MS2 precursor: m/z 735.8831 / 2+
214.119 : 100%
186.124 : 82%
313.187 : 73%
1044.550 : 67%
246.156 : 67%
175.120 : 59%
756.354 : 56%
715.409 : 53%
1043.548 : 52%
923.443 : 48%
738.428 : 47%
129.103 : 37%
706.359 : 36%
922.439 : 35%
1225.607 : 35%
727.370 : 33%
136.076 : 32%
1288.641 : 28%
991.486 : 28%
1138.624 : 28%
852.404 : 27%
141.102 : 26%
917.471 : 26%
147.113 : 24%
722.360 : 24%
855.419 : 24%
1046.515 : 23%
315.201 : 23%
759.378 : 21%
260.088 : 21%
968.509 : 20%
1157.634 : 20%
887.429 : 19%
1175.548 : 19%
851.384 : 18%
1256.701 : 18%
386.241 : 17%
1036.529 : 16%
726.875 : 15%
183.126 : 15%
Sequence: (+26)-RLEESDVLQEAR [probable]
Calculated mass: 1469.7474 Da
Precursor error: +2.9 ppm
Share of listed intensity explained: 34%
Bonds covered: 9 of 11
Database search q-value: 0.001
From protein: Mitochondrial import inner membrane translocase subunit TIM44 (TIMM44, O43615)
Position in protein: 90-101
Organism: Homo sapiens
Neutral mass: 1469.752 Da
Residues the ladder does not order: S5-D6, Q9-E10
Peak identities:
m/z 175.120: y(1)
m/z 183.126: b(1)
m/z 246.156: y(2)
m/z 715.409: y(6)
m/z 726.875: precursor-H2O++
m/z 727.370: precursor-NH3++
m/z 756.354: b(6)
m/z 855.419: b(7)
m/z 917.471: y(8)
m/z 968.509: b(8)
m/z 1046.515: y(9)
m/z 1175.548: y(10)
m/z 1225.607: b(10)
m/z 1288.641: y(11)

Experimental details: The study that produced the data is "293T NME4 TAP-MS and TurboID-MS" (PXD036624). The biological material was derived from Homo sapiens. Recorded for this sample: strain: HEK293T; material: cells; treatment: bait: NME4. Digest: trypsin. Fragmentation: HCD; instrument: Q Exactive HF.